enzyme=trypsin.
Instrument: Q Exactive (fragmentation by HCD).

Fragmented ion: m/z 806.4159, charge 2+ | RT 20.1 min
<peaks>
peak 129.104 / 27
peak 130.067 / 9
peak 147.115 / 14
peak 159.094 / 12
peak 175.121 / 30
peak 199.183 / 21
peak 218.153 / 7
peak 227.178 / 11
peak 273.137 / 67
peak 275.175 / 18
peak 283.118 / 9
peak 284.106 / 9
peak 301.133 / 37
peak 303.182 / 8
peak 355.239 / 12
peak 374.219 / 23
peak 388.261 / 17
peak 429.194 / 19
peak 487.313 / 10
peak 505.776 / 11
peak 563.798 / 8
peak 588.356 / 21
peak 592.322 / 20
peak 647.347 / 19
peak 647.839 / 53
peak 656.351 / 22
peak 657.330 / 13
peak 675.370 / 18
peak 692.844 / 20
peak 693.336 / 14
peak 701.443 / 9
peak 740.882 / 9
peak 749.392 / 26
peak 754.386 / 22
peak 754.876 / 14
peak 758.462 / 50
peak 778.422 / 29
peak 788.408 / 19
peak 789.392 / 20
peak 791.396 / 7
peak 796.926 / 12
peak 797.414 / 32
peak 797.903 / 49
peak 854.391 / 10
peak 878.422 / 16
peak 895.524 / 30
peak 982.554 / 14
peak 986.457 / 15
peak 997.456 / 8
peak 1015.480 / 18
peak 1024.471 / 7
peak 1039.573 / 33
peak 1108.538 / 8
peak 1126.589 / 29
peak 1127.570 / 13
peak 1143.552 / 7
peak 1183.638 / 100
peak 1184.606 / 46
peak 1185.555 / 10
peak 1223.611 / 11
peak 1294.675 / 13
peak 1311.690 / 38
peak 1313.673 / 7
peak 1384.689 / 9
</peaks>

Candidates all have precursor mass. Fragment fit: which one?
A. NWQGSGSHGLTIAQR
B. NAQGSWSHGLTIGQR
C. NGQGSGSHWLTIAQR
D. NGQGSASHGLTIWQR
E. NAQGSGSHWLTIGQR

It is A, NWQGSGSHGLTIAQR. Matched b and y ions stand at 17 for A, 3 for B, 7 for C, 4 for D and 4 for E.

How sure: 99%
Annotated peaks: 1183.638 [y12]; 273.137 [a2]; 647.839 [y13-NH3 2+]; 758.462 [y7]; 797.903 [parent-NH3 2+]; 1311.690 [y13]; 301.133 [b2]; 1039.573 [y10]; 797.414 [parent-H2O 2+]; 895.524 [y8]; 175.121 [y1]; 749.392 [y14 2+]; 374.219 [y3]; 656.351 [y13 2+]; 588.356 [y5]; 592.322 [y12 2+]; 429.194 [b3]; 647.347 [y13-H2O 2+]; 982.554 [y9]; 1294.675 [y13-NH3]; 159.094 [imm(W)]; 284.106 [b2-NH3]; 701.443 [y6]; 740.882 [y14-NH3 2+]; 303.182 [y2]; 1024.471 [b10]